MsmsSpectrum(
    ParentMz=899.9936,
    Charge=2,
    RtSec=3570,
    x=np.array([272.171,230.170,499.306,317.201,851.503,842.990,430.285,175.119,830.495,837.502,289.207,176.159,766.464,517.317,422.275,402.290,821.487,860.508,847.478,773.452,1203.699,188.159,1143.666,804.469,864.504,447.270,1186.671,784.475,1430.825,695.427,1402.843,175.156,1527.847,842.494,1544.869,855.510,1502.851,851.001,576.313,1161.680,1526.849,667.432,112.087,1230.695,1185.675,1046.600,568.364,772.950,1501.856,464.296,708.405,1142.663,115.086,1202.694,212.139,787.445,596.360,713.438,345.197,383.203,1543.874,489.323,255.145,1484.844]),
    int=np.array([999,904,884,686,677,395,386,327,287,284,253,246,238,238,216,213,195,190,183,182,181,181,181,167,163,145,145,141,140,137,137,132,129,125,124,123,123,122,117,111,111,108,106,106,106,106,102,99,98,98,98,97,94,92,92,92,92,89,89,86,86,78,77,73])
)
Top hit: [TMT6plex]-SLS[Phospho]PVAAPPLREPR (secure)
Chemical formula: C74[13C]4H133N21[15N]O24P
Share of listed intensity explained: 50%
Bonds covered: 6 of 13
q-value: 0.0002
Organism: Homo sapiens
Labelled peaks: {"R-NH3 immonium": 112.087, "y1": 175.119, "cleaved tag": 230.170, "y2-NH3": 255.145, "y2": 272.171, "a1": 289.207, "b1": 317.201, "y3-H2O": 383.203, "a2": 402.290, "b2": 430.285, "internal-PPLR": 464.296, "b3-H3PO4": 499.306, "b4-H3PO4": 596.360, "b5-H3PO4": 695.427, "b6-H3PO4": 766.464, "b7-H3PO4": 837.502, "y7-NH3": 847.478, "precursor-H3PO4++": 851.001, "y7": 864.504, "y11-NH3": 1185.675, "y11-NH3 13C": 1186.671, "y11": 1202.694}

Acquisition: Biological source: Homo sapiens. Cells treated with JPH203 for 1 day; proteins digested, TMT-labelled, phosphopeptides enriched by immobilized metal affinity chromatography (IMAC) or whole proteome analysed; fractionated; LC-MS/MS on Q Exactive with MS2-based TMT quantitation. Experimental condition: strain: KKU-100; material: biliary tract cancer cells; extract: IMAC phosphopeptide enrichment. Digestion protease: trypsin. What were the spectra measured on? Q Exactive.